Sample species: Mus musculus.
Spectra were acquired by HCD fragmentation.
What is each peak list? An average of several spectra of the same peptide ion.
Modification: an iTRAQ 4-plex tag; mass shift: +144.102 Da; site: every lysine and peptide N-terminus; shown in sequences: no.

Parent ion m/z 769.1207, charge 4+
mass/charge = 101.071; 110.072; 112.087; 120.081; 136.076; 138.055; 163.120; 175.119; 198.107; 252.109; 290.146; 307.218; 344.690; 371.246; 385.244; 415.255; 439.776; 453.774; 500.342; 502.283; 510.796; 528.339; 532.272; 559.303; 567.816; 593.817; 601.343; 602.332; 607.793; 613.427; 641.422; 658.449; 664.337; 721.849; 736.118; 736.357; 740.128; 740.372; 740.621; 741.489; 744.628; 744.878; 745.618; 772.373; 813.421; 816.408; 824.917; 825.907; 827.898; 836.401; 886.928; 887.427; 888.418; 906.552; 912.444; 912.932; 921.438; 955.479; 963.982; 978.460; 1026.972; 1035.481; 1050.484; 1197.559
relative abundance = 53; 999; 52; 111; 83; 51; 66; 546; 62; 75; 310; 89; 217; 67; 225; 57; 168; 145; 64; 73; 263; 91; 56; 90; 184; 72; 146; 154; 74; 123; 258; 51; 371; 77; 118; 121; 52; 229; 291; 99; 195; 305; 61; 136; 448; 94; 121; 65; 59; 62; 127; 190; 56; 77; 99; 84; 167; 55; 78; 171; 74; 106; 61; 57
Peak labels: {"y1+ +R": 175.119, "y2+ +D": 290.146, "y4+ +LE": 532.272, "y5++ +R": 344.690, "y9++": 607.793, "y10++ +I": 664.337, "y11++ +D": 721.849, "y12++ +T": 772.373, "y13++ +Q": 836.401, "y14++ +T": 886.928, "b2+ +RN": 415.255, "b3+ +L": 528.339, "b4+ +L": 641.422, "b5++ +Q": 385.244, "b6++ +H": 453.774, "b7++ +N": 510.796, "b8++ +N": 567.816, "y7-NH3+": 887.427, "y8-NH3+": 1050.484, "y9-NH3+": 1197.559, "y16-H3PO4++": 978.460, "y17-H3PO4++": 1035.481, "b7-NH3++": 502.283, "b8-NH3++": 559.303, "b9-H3PO4++": 602.332, "b13-H3PO4++": 824.917, "b14-H2O++": 921.438, "a3+": 500.342, "a4+": 613.427, "precursor-H3PO4++++": 744.628, "HN internal": 252.109, "Q immonium": 101.071, "H immonium": 110.072, "R-NH3 immonium": 112.087, "F immonium": 120.081, "Y immonium": 136.076, "precursor-H3PO4++++ iso1": 744.878, "y7-NH3+ iso1": 888.418}
Best hit: RNLLQHNNS[Phospho]TQTDIFYTDRLEDR [fairly high]
Modifications: phosphorylation on S9
Molecular formula: C124[13C]3H202N40[15N]O46P
Calculated monoisotopic mass: 3072.4536 Da
Matched intensity: 69%
Bond coverage: 17 of 22
Order taken from the database: R1-N2, F15-D18, L20-E21